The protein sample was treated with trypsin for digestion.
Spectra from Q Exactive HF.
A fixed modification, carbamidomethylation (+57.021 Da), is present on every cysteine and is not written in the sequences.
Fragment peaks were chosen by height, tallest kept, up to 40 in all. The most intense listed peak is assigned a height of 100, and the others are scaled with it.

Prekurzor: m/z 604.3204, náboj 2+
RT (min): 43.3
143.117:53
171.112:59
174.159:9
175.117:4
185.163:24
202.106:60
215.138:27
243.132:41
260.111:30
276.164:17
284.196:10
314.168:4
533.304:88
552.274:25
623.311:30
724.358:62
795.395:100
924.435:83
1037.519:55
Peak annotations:
  175.117 y(1)
  276.164 y(2)
  552.274 y(4)
  623.311 y(5)
  724.358 y(6)
  795.395 y(7)
  924.435 y(8)
  1037.519 y(9)
  171.112 b(2)
  284.196 b(3)
  143.117 a(2)
  215.138 LE-CO internal
  243.132 LE internal
  314.168 LEA internal
What it could be: {"AVLEATAFQ(deam)TR": "near certain"}
Elemental formula: C53H86N14O18; Precursor mass error: +1.5 ppm; Bond coverage: 8 of 10